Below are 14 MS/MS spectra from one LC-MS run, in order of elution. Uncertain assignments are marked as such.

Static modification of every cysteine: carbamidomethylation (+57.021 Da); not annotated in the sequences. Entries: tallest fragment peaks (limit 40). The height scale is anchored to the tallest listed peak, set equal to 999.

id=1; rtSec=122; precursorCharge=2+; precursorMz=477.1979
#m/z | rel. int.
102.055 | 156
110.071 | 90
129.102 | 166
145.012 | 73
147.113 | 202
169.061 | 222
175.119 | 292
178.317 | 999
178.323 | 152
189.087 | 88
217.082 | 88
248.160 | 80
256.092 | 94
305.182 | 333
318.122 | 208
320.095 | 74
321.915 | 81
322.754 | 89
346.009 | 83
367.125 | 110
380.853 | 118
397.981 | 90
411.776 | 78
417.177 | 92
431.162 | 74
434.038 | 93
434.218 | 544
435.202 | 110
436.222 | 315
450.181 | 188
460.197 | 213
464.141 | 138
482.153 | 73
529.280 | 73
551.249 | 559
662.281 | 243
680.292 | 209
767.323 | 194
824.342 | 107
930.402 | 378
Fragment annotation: [(147.113, "y1"), (248.160, "y2"), (305.182, "y3"), (436.222, "y4"), (551.249, "y5"), (680.292, "y6"), (767.323, "y7"), (824.342, "y8"), (129.102, "y1-H2O"), (662.281, "y6-H2O"), (169.061, "b2-H2O"), (256.092, "b3-H2O"), (102.055, "a1")]
Candidates, best first:
#1 EGSEDMGTK [firm, 99%]
Precursor mass error: +0.5 ppm

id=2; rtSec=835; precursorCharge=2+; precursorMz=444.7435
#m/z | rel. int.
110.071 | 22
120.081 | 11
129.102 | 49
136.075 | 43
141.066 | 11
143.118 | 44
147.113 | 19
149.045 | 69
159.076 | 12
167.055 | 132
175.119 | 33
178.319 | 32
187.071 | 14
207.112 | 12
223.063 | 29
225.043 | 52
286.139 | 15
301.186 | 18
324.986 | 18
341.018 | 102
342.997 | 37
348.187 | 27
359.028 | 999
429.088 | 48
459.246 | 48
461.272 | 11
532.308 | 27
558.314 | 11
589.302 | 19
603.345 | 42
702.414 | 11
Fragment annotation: [(147.113, "y1"), (348.187, "y3"), (461.272, "y4"), (532.308, "y5"), (603.345, "y6"), (702.414, "y7"), (187.071, "b2"), (286.139, "b3"), (129.102, "y1-H2O"), (159.076, "a2")]
Candidates, best first:
#1 ADVAAISNK [good, 90%]
Precursor mass error: +1.4 ppm

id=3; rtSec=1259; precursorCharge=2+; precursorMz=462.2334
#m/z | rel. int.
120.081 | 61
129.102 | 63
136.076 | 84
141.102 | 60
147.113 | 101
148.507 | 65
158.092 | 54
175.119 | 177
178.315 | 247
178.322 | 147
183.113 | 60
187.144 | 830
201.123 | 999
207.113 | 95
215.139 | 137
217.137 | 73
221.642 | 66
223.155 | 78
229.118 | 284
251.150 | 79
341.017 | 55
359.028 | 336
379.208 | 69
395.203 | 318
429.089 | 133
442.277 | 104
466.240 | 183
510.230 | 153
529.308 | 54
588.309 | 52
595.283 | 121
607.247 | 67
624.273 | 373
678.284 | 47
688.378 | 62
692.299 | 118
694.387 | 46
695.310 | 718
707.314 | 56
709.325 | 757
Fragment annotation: [(175.119, "y1"), (379.208, "y3"), (466.240, "y4"), (595.283, "y5"), (709.325, "y6"), (215.139, "b2"), (158.092, "y1-NH3"), (692.299, "y6-NH3"), (187.144, "a2"), (120.081, "F immonium")]
Candidates, best first:
#1 TLNESGFR [firm, 99%]
Precursor mass error: +1.5 ppm

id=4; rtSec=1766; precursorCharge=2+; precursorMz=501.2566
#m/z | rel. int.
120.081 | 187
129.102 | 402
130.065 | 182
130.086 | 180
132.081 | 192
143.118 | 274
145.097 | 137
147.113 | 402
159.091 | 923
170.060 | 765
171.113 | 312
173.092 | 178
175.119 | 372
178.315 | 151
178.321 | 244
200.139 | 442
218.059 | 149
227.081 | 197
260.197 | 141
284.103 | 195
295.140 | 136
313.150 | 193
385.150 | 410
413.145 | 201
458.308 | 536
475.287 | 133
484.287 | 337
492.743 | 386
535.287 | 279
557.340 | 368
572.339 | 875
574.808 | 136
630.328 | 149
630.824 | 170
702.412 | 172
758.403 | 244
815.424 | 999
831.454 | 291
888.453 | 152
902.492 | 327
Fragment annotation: [(147.113, "y1"), (260.197, "y2"), (475.287, "y4"), (572.339, "y5"), (758.403, "y7"), (815.424, "y8"), (129.102, "y1-H2O"), (130.086, "y1-NH3"), (492.743, "p-NH3++"), (295.140, "internal-PNT-H2O"), (313.150, "internal-PNT"), (159.091, "W immonium")]
Candidates, best first:
#1 WGGEPNTIK [firm, 99%]
Precursor mass error: +0.9 ppm

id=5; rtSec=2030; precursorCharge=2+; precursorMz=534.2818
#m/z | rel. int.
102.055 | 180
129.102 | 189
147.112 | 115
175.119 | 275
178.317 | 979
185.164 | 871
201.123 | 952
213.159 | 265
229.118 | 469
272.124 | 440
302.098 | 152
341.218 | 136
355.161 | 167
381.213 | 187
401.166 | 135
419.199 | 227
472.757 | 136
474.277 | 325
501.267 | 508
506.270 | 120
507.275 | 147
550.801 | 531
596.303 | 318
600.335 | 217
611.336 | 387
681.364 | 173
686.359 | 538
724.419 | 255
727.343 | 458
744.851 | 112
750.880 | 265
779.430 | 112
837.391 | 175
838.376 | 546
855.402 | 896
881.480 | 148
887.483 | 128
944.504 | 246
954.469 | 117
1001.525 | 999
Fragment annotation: [(147.112, "y1"), (381.213, "y3"), (596.303, "y5"), (727.343, "y6"), (855.402, "y7"), (954.469, "y8"), (213.159, "b2"), (341.218, "b3"), (129.102, "y1-H2O"), (201.123, "y2-NH3"), (837.391, "y7-H2O"), (838.376, "y7-NH3"), (419.199, "y7-H2O++"), (185.164, "a2")]
Candidates, best first:
#1 LVQMSQYAK [firm, 99%]
Precursor mass error: +0.9 ppm

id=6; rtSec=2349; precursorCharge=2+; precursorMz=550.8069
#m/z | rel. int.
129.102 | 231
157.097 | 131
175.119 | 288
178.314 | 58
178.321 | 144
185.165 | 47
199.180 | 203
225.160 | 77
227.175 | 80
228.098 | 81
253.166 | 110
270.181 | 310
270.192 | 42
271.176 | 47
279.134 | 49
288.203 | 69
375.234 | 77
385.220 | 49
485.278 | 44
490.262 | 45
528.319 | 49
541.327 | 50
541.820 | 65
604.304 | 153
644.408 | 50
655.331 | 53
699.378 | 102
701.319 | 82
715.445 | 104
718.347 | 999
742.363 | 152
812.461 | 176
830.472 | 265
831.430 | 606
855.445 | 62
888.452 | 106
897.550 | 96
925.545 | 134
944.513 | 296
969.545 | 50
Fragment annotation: [(175.119, "y1"), (375.234, "y3"), (490.262, "y4"), (604.304, "y5"), (718.347, "y6"), (831.430, "y7"), (944.513, "y8"), (157.097, "b2"), (270.181, "b3"), (701.319, "y6-NH3"), (129.102, "a2"), (199.180, "internal-LI-CO"), (227.175, "internal-LI")]
Candidates, best first:
#1 GVLINNDTVR [firm, 99%]
Precursor mass error: +0.6 ppm
Probably mixed in: LRDAATALLR, charge 2, m/z 550.33; its peaks: b2 270.192, y2 288.203, b3 385.220, y6 644.408, b7 699.378, y7 715.445, b8 812.461, y8 830.472, b9 925.545

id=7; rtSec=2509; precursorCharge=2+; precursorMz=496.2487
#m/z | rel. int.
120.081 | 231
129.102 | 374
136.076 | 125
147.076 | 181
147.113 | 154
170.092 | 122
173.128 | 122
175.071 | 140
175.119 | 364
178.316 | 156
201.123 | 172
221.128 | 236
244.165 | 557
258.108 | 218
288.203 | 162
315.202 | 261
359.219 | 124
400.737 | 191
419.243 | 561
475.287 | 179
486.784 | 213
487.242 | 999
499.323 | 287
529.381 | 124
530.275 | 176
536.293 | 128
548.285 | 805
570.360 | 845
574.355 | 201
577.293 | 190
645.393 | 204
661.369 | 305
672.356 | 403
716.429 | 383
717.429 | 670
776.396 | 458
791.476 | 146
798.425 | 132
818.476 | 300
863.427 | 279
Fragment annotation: [(175.119, "y1"), (288.203, "y2"), (419.243, "y3"), (548.285, "y4"), (661.369, "y5"), (776.396, "y6"), (863.427, "y7"), (530.275, "y4-H2O"), (487.242, "p-H2O++")]
Candidates, best first:
#1 QSDLEMIR [firm, 99%]
Precursor mass error: +2.4 ppm
Probably mixed in: SSTFAAIAPK, charge 2, m/z 496.77; its peaks: y1 147.113, b2 175.071, y2 244.165, y3 315.202, y5 499.323, y6 570.360, y7 717.429, y8 818.476

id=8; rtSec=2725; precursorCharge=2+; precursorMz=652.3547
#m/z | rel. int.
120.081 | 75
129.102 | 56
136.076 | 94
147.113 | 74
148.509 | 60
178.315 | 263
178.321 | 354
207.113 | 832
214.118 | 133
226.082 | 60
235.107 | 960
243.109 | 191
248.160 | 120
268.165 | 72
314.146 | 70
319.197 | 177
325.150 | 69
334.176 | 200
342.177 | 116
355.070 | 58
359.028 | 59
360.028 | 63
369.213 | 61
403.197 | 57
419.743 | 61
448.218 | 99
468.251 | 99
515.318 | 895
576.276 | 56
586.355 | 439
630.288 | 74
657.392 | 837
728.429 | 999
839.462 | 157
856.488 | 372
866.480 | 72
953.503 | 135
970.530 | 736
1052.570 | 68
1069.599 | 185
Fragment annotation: [(147.113, "y1"), (248.160, "y2"), (319.197, "y3"), (515.318, "y5"), (586.355, "y6"), (657.392, "y7"), (728.429, "y8"), (856.488, "y9"), (970.530, "y10"), (1069.599, "y11"), (235.107, "b2"), (334.176, "b3"), (448.218, "b4"), (576.276, "b5"), (129.102, "y1-H2O"), (839.462, "y9-NH3"), (419.743, "y9-H2O++"), (953.503, "y10-NH3"), (1052.570, "y11-NH3"), (630.288, "b6-NH3"), (207.113, "a2"), (214.118, "internal-VN"), (243.109, "internal-NQ"), (268.165, "internal-APV"), (314.146, "internal-NQA"), (342.177, "internal-VNQ"), (369.213, "internal-PVAT"), (120.081, "F immonium")]
Candidates, best first:
#1 SFVNQAAAPVATK [firm, 99%]
Precursor mass error: +1.3 ppm

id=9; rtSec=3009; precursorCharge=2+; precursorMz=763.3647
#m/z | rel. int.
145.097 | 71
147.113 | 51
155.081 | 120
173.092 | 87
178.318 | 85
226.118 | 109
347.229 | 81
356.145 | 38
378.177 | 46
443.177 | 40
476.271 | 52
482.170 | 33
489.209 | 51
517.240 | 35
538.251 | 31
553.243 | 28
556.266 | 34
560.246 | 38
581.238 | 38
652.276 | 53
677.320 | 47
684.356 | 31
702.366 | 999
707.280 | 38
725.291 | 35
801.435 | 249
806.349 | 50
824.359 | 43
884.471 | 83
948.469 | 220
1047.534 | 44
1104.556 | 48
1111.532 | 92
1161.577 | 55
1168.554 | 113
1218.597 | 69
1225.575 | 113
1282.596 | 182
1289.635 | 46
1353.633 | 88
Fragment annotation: [(147.113, "y1"), (347.229, "y3"), (476.271, "y4"), (702.366, "y6"), (801.435, "y7"), (948.469, "y8"), (1111.532, "y9"), (556.266, "y9++"), (1168.554, "y10"), (1225.575, "y11"), (1282.596, "y12"), (1353.633, "y13"), (677.320, "y13++"), (173.092, "b2"), (725.291, "b8"), (824.359, "b9"), (684.356, "y6-H2O"), (884.471, "y8-CH4SO"), (1047.534, "y9-CH4SO"), (1104.556, "y10-CH4SO"), (1161.577, "y11-CH4SO"), (1218.597, "y12-CH4SO"), (1289.635, "y13-CH4SO"), (155.081, "b2-H2O"), (226.118, "b3-H2O"), (560.246, "b7-H2O"), (707.280, "b8-H2O"), (806.349, "b9-H2O"), (145.097, "a2"), (356.145, "internal-PEE"), (443.177, "internal-PEES")]
Candidates, best first:
#1 ATAGGGYM[Oxidation]VPEESIK [firm, 99%]
Precursor mass error: +1.2 ppm

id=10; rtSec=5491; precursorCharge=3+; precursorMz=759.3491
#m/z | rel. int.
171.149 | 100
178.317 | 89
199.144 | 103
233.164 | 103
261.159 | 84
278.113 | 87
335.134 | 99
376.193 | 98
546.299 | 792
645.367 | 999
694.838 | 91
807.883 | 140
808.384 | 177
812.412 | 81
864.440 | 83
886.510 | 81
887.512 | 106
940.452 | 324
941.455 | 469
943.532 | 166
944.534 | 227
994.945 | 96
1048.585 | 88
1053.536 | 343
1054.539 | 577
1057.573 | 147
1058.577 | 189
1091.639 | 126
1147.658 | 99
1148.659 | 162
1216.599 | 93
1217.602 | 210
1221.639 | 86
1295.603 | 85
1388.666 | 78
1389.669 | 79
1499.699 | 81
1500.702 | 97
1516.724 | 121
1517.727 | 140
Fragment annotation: [(864.440, "y7"), (1295.603, "y11"), (807.883, "y14++"), (994.945, "y17++"), (808.384, "y14++ isotope")]
Candidates, best first:
#1 STVDCVTAFSQTDFRPDMAK [tentative, 60%]
Probably mixed in: LFVEHGQEIYNGQIVGLNSR, charge 3, m/z 758.40; its peaks: b2 261.159, y3 376.193, y5 546.299, y6 645.367, y8 886.510, b8 940.452, y9 943.532, b9 1053.536, y10 1057.573, b10 1216.599

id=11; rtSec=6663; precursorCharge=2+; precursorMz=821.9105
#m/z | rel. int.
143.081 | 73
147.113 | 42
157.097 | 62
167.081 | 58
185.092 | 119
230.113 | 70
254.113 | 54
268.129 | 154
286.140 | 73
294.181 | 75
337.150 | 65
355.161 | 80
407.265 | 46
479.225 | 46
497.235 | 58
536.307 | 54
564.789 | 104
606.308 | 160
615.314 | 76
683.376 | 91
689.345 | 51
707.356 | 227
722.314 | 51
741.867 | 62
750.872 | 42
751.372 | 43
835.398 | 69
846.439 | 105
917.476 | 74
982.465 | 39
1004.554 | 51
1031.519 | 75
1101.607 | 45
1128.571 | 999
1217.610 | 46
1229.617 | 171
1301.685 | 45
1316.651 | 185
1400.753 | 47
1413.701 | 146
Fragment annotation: [(147.113, "y1"), (294.181, "y2"), (407.265, "y3"), (536.307, "y4"), (683.376, "y5"), (846.439, "y6"), (917.476, "y7"), (1031.519, "y8"), (1128.571, "y9"), (564.789, "y9++"), (1229.617, "y10"), (615.314, "y10++"), (1316.651, "y11"), (1413.701, "y12"), (707.356, "y12++"), (750.872, "y13++"), (143.081, "b2"), (230.113, "b3"), (606.308, "y10-H2O++"), (741.867, "y13-H2O++"), (497.235, "b6-H2O"), (157.097, "internal-SP-CO"), (167.081, "internal-SP-H2O"), (185.092, "internal-SP"), (268.129, "internal-PST-H2O"), (286.140, "internal-PST"), (722.314, "internal-PNAYFE"), (751.372, "y13++ isotope")]
Candidates, best first:
#1 AASPSTPNAYFELFK [firm, 99%]
Precursor mass error: +1.6 ppm

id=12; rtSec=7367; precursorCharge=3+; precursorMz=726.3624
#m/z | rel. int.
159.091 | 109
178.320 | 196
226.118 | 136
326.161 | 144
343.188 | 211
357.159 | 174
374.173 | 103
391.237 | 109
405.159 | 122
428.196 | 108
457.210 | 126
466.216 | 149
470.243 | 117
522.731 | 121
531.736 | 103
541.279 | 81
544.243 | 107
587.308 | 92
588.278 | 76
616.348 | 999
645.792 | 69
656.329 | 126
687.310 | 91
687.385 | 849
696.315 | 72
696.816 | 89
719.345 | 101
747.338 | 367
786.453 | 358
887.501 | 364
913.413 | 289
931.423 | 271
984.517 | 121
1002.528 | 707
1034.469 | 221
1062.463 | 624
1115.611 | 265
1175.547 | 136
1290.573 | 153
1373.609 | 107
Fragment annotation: [(391.237, "y3"), (616.348, "y5"), (687.385, "y6"), (786.453, "y7"), (887.501, "y8"), (1002.528, "y9"), (1115.611, "y10"), (343.188, "b2"), (587.308, "b4"), (747.338, "b5"), (374.173, "b5++"), (931.423, "b7"), (466.216, "b7++"), (1062.463, "b8"), (531.736, "b8++"), (1175.547, "b9"), (588.278, "b9++"), (1290.573, "b10"), (645.792, "b10++"), (696.315, "b11++"), (984.517, "y9-H2O"), (326.161, "b2-NH3"), (913.413, "b7-H2O"), (457.210, "b7-H2O++"), (522.731, "b8-H2O++"), (1373.609, "b11-H2O"), (687.310, "b11-H2O++"), (719.345, "a5"), (1034.469, "a8"), (226.118, "internal-PQ"), (357.159, "internal-PQM"), (405.159, "internal-PFC"), (428.196, "internal-APQM"), (470.243, "internal-PQMI"), (544.243, "internal-PSMLD"), (159.091, "W immonium"), (696.816, "b11++ isotope")]
Candidates, best first:
#1 WRPFCPSMLDTVAPQMIK [firm, 99%]
Precursor mass error: +1.0 ppm

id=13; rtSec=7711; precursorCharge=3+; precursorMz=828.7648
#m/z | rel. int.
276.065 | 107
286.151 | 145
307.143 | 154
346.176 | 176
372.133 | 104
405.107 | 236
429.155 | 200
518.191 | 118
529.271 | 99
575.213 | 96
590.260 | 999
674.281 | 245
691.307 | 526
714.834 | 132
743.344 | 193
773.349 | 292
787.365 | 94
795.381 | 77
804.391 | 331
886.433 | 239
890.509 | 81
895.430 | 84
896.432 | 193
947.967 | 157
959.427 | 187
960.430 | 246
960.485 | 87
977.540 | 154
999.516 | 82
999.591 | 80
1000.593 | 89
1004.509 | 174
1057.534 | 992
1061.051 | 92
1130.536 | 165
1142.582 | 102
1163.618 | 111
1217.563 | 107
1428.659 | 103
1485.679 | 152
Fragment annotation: [(890.509, "y8"), (977.540, "y9"), (1163.618, "y10"), (947.967, "y17++"), (1004.509, "y18++"), (1061.051, "y19++"), (1142.582, "y20++"), (346.176, "b3-H2O")]
Candidates, best first:
#1 VTYLIDNTSDKAWSGNLFAQLK [good, 90%]
Precursor mass error: +1.2 ppm

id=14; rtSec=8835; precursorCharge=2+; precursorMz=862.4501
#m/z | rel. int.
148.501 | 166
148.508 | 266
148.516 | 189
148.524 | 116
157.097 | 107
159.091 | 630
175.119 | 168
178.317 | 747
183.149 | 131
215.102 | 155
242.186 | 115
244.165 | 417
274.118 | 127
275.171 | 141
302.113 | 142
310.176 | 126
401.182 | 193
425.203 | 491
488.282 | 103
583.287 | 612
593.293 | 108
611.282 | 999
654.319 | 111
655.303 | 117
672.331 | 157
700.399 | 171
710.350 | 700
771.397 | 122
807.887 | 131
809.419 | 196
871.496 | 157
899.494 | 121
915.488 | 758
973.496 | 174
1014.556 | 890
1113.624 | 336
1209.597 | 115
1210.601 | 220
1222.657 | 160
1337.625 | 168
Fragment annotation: [(244.165, "y2"), (700.399, "y7"), (915.488, "y9"), (1014.556, "y10"), (1113.624, "y11"), (310.176, "b3"), (425.203, "b4"), (611.282, "b5"), (710.350, "b6"), (809.419, "b7"), (583.287, "a5"), (215.102, "internal-VD"), (242.186, "internal-LK"), (274.118, "internal-DW-CO"), (302.113, "internal-DW"), (401.182, "internal-VDW"), (159.091, "W immonium")]
Candidates, best first:
#1 [Gln->pyro-Glu]-QVVDWVVSQGNTALKP [good, 90%]
Precursor mass error: -4.9 ppm

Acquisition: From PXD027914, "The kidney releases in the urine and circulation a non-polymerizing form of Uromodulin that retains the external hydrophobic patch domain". Sample conditions: organism: Homo sapiens; method: Orbitrap Fusion Lumos, trypsin digest, EThcD. The proteins had been digested by trypsin. The data were collected using HCD fragmentation.